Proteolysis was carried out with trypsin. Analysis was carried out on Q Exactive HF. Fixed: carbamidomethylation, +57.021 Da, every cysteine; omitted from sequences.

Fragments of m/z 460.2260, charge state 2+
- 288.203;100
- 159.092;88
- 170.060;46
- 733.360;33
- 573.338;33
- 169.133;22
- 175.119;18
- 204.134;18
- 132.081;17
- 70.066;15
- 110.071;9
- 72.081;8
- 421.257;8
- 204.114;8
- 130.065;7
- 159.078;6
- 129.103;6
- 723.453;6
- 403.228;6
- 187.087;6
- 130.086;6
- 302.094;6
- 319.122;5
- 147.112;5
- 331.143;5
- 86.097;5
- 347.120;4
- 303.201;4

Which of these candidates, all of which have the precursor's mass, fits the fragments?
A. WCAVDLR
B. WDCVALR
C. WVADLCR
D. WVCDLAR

It is A, WCAVDLR.

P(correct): 99%
Ions assigned:
| m/z | ion |
|---|---|
| 72.081 | immonium V |
| 86.097 | immonium L/I |
| 159.092 | immonium W |
| 175.119 | y1 |
| 288.203 | y2 |
| 319.122 | a2 |
| 331.143 | internal-CAV |
| 347.120 | b2 |
| 403.228 | y3 |
| 573.338 | y5 |
| 733.360 | y6 |